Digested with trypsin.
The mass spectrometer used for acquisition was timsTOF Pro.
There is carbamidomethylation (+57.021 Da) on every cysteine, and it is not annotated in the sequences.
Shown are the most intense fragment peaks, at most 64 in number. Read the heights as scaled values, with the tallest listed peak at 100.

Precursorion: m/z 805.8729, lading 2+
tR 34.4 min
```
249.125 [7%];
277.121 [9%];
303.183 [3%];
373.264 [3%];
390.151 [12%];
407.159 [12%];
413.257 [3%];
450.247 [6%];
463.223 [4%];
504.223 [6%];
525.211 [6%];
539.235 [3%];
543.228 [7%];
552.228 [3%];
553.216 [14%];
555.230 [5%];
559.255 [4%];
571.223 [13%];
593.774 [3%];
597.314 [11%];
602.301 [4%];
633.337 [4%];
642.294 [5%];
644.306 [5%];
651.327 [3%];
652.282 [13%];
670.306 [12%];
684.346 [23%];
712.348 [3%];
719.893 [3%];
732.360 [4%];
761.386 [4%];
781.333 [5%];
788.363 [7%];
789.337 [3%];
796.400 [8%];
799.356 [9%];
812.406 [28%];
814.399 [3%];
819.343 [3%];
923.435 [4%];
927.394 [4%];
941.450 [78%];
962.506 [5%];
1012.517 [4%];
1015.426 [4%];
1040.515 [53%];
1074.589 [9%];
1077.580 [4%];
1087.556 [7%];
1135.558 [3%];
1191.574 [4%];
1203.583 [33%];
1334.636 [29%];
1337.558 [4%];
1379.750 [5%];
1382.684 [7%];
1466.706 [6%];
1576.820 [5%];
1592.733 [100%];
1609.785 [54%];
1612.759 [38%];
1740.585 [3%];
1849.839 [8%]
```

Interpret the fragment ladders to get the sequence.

The precursor's neutral mass is 1609.731 Da, given m/z 805.8729 and charge 2+.

y ladder (C-terminus first), start = water + proton (19.018):
y2 303.183: +284.165 = possibly Q + R
y3 450.247: +147.064 = F
y4 597.314: +147.067 = F
y5 684.346: +87.032 = S
y6 812.406: +128.060 = Q
y7 941.450: +129.044 = E
y8 1040.515: +99.065 = V
y9 1203.583: +163.068 = Y
y10 1334.636: +131.053 = M
Interval from the last y ion to the full peptide (MH+): 276.10 = possibly E + F

b ladder as read from the N-terminus, with a proton (1.007) as the base:
b2 277.121: +276.114 = possibly E + F
b4 571.223: +294.102 = possibly F + M(+15.99), or M + Y
b? 927.394: +356.171 = a stretch of undetermined residues

Result: [276.114]MYVEQSFF[284.165], incomplete where a mass is shown.

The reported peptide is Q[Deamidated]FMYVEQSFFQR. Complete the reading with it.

- Q[Deamidated]F: calculated 276.111, observed 276.114
- QR: calculated 284.160, observed 284.165
Its calculated mass is 1609.724 Da, and the precursor gives 1609.731.

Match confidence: high
Matched peaks: 941.450 y7, 1040.515 y8, 1203.583 y9, 1334.636 y10, 812.406 y6, 684.346 y5, 553.216 b4-18, 571.223 b4, 652.282 b5-18, 390.151 b3-18, 597.314 y4, 277.121 b2, 249.125 a2, 543.228 a4, 450.247 y3, 781.333 b6-18, 923.435 y7-18, 927.394 b7, 602.301 y9^2+, 593.774 y9-17^2+, 303.183 y2